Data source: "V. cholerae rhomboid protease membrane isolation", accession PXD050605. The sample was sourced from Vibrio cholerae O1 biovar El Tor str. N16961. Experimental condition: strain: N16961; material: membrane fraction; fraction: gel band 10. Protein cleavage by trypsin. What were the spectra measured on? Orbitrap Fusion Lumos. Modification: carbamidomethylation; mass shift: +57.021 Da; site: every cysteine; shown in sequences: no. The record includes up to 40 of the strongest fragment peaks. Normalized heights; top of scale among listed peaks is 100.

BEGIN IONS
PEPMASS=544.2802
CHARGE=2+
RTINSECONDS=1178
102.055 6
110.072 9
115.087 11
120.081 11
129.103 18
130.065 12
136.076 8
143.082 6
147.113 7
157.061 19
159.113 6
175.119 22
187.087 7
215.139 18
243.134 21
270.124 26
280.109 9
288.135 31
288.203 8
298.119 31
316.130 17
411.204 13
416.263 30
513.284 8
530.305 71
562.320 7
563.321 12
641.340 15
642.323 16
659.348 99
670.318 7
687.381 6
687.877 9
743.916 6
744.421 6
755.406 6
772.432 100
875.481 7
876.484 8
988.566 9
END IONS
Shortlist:
  EWLENGAIR: 99%
Mods: none | Chemical formula: C48H74N14O15 | Bonds covered: 6 of 8 | Protein: Tyrosine--tRNA ligase 1 (tyrS1, Q9KUQ0) | Location: 377-385 | Protein's organism: Vibrio cholerae | Precursor neutral mass: 1086.546 Da | Order not fixed by the main ion series: E1-W2, G6-A7
Annotation: 772.432 is y7 | 659.348 is y6 | 530.305 is y5 | 288.135 is a2 | 298.119 is b2-H2O | 416.263 is y4 | 175.119 is y1 | 243.134 is int LE | 215.139 is int LE-CO | 316.130 is b2 | 642.323 is y6-NH3 | 641.340 is y6-H2O | 411.204 is b3-H2O | 288.203 is y2 | 513.284 is y5-NH3 | 755.406 is y7-NH3 | 102.055 is a1